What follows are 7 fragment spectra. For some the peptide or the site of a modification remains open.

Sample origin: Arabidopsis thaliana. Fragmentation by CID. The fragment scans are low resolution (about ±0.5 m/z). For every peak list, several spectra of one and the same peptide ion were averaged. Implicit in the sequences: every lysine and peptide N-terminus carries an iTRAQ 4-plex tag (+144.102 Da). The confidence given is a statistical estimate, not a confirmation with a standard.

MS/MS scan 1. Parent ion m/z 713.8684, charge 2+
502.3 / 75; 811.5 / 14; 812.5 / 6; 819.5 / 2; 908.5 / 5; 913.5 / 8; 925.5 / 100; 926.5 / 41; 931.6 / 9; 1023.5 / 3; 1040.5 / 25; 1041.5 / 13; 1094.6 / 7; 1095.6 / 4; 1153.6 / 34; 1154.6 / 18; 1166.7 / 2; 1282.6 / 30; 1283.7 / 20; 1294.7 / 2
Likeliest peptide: ELN(+0.98)NTTLYASR
Assignment confidence: 98%
Calculated mass: 1425.7222 Da
Share of listed intensity explained: 87%
Bond coverage: 6 of 10
Source protein: Lipoxygenase 2, chloroplastic (LOX2, P38418)
Residues: 479-489
Organism: Arabidopsis thaliana
Fragment assignments: 925.5 [y8], 502.3 [b3], 926.5 [y8 isotope], 1153.6 [y10], 1040.5 [y9], 1154.6 [y10 isotope], 811.5 [y7], 1041.5 [y9 isotope], 931.6 [b7], 913.5 [b7-H2O], 1094.6 [b8], 812.5 [y7 isotope], 908.5 [y8-NH3], 1095.6 [b8 isotope], 1023.5 [y9-NH3]

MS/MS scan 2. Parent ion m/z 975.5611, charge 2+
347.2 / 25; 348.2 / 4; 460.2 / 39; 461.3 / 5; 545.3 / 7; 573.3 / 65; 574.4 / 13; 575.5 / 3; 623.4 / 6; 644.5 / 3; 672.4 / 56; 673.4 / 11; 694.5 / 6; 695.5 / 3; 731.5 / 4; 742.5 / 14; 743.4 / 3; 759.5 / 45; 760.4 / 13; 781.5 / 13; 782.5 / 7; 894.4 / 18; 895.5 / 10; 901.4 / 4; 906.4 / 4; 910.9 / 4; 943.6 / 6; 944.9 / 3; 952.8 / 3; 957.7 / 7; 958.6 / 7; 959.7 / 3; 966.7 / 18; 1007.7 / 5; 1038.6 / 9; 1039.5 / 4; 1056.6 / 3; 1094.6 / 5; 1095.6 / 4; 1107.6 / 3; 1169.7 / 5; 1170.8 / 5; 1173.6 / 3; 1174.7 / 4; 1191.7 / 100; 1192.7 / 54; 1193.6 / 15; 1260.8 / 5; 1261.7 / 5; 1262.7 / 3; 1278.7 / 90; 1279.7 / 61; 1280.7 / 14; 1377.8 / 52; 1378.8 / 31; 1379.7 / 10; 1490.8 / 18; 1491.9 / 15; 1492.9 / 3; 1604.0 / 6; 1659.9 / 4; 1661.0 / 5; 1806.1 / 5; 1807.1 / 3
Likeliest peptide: SDIIVSPSILSANFAK
Assignment confidence: 99%
Calculated mass: 1949.1077 Da
Share of listed intensity explained: 89%
Bond coverage: 12 of 15
Source protein: Ribulose-5-phosphate-3-epimerase, chloroplastic (RPE, Q9SAU2)
Residues: 56-71
Organism: Arabidopsis thaliana
Fragment assignments: 1191.7 [y10], 1278.7 [y11], 573.3 [b4], 1279.7 [y11 isotope], 672.4 [b5], 1192.7 [y10 isotope], 1377.8 [y12], 759.5 [b6], 460.2 [b3], 1378.8 [y12 isotope], 347.2 [b2], 894.4 [y7], 1490.8 [y13], 966.7 [parent-H2O^2], 1491.9 [y13 isotope], 742.5 [b6-NH3], 574.4 [b4 isotope], 760.4 [b6 isotope], 781.5 [y6], 673.4 [b5 isotope], 895.5 [y7 isotope], 1038.6 [b9-H2O], 782.5 [y6 isotope], 545.3 [a4], 943.6 [b8], 1604.0 [y14], 623.4 [y4], 694.5 [y5], 1260.8 [y11-H2O], 461.3 [b3 isotope], 1094.6 [y9], 1007.7 [y8], 1169.7 [b10], 1661.0 [b15 isotope], 1659.9 [b15], 731.5 [a6], 1039.5 [b9-H2O isotope], 1095.6 [y9 isotope], 1174.7 [y10-NH3], 1056.6 [b9], 743.4 [b6-NH3 isotope], 1173.6 [y10-H2O], 695.5 [y5 isotope], 644.5 [a5]

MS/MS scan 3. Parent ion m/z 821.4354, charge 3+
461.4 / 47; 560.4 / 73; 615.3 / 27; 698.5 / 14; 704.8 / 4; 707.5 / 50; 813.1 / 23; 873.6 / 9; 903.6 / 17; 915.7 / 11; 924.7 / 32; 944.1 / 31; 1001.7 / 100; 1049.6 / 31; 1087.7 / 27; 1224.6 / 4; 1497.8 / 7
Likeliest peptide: HADFPGSNN(+0.98)GTGLFQTIVGLK
Assignment confidence: 50%
Not ruled out: HADFPGSN(+0.98)NGTGLFQTIVGLK (10%)
These differ only in where the modification sits.
Fragment assignments (first sequence): 1001.7 [b18^2], 560.4 [y4], 707.5 [b13^2], 461.4 [y3], 924.7 [y17^2], 1049.6 [y8], 615.3 [b4], 698.5 [b13-H2O^2], 915.7 [y17-H2O^2]

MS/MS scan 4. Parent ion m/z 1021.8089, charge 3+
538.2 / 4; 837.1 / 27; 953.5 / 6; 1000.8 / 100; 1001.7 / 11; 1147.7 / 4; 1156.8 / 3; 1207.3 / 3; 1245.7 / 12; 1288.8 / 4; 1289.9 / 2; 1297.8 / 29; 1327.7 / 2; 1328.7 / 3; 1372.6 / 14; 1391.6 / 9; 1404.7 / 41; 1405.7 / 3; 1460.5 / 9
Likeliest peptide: LPDSFRPSSNPGTGDFEVTYVDDTM(+15.99)R
Assignment confidence: 60%
Fragment assignments: 1297.8 [y23^2], 837.1 [b15^2], 1245.7 [b10], 1391.6 [y11], 1147.7 [b20-H2O^2], 538.2 [y4], 1288.8 [y23-H2O^2], 1156.8 [b20^2]

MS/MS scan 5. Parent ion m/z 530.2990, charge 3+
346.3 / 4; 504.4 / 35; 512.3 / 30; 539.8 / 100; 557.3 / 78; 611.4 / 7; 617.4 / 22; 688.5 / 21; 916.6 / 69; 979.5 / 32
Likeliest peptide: YALELSSAVYGK
Assignment confidence: 60%
Fragment assignments: 539.8 [b9^2], 979.5 [b8]

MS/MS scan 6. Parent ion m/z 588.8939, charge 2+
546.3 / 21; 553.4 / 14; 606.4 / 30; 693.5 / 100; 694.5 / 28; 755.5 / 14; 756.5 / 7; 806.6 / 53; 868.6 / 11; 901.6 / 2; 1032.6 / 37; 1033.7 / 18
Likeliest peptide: ILLSTTIK
Assignment confidence: 70%
Not ruled out: LIISTTLK (15%)
Fragment assignments (first sequence): 693.5 [y5], 806.6 [y6], 606.4 [y4], 694.5 [y5 isotope], 553.4 [b4-H2O], 755.5 [b6-H2O], 868.6 [b7-H2O], 756.5 [b6-H2O isotope], 901.6 [y7-H2O]

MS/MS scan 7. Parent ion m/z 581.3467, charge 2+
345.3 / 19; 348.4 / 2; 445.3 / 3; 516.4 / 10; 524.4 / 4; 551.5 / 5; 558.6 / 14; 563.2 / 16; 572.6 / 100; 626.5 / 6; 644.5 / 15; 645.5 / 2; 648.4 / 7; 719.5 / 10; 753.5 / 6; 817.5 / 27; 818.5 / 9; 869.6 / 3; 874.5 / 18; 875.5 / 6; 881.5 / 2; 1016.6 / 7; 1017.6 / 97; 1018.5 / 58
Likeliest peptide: FVQQAVGLR
Assignment confidence: 90%
Calculated mass: 1160.6788 Da
Share of listed intensity explained: 43%
Bond coverage: 2 of 8
Source protein: Protein translocase subunit SECA1, chloroplastic (SECA1, Q9SYI0)
Residues: 933-941
Organism: Arabidopsis thaliana
Fragment assignments: 572.6 [parent-H2O^2], 817.5 [b6], 345.3 [y3], 874.5 [b7], 818.5 [b6 isotope], 875.5 [b7 isotope], 626.5 [y6-NH3], 753.5 [y7-H2O]